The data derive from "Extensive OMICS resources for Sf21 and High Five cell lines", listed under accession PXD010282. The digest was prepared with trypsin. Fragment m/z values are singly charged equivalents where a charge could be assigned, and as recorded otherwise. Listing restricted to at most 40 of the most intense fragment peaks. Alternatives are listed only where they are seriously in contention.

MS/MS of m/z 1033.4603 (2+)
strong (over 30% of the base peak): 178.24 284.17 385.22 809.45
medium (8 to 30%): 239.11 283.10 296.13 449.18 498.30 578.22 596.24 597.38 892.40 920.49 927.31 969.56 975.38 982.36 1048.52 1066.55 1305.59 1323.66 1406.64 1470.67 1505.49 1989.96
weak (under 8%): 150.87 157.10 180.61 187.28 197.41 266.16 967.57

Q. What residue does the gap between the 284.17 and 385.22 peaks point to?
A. The step is 101.05; threonine (T) has residue mass 101.05 and matches it.

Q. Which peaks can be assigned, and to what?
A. y(2) +HK at 284.17; y(3) +T at 385.22; y(4) +I at 498.30; y(5) +V at 597.38; y(7) +PD at 809.45; y(9) +EQ at 1066.55; y(11) +EQ at 1323.66; y(12) +M[+15.9949] at 1470.67; y(15)++ +PSE at 892.40; b(3) +[-17.0265]-QNG at 283.10; b(6) +PSE at 596.24; y(2)-H2O at 266.16; y(8)-NH3 at 920.49; b(5)-H2O at 449.18; b(6)-H2O at 578.22; b(9)-H2O at 982.36; internal-TH at 239.11

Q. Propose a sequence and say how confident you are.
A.
* [-17.0265]-QNGPSEM[+15.9949]EQEQPDVITHK (99%)